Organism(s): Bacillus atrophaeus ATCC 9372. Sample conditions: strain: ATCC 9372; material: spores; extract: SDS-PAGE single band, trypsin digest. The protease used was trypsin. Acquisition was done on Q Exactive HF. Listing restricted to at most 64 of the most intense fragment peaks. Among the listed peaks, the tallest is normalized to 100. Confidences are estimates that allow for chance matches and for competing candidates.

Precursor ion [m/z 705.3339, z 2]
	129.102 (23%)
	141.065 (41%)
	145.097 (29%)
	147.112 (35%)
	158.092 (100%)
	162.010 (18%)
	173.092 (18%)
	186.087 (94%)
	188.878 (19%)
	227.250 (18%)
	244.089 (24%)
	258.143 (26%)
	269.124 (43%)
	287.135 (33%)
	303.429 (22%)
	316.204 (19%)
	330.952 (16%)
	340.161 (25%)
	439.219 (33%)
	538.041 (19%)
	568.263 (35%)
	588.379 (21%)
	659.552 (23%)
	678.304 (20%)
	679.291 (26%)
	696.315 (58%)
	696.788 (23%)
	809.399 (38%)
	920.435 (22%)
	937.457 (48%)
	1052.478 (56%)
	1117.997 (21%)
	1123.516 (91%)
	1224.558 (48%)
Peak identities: 147.112 y1 +K; 439.219 y3 +YE; 568.263 y4 +E; 696.315 y5 +Q; 809.399 y6 +I; 937.457 y7 +Q; 1052.478 y8 +D; 1123.516 y9 +A; 1224.558 y10 +T; 186.087 b2 +NA; 287.135 b3 +T; 129.102 y1-H2O; 258.143 y2-H2O; 678.304 y5-H2O; 679.291 y5-NH3; 920.435 y7-NH3; 269.124 b3-H2O; 340.161 b4-H2O; 158.092 a2; 145.097 internal-AT-CO; 173.092 internal-AT; 244.089 internal-DQ
Likeliest peptide: NATADQIQEYEK
Assignment confidence: very strong
Chemical formula: C59H92N16O24 | Theoretical neutral mass: 1408.6470 Da | Share of listed intensity explained: 78% | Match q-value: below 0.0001 | From protein: Transport permease protein (BATR1942_00945, A0ABM5LTH9)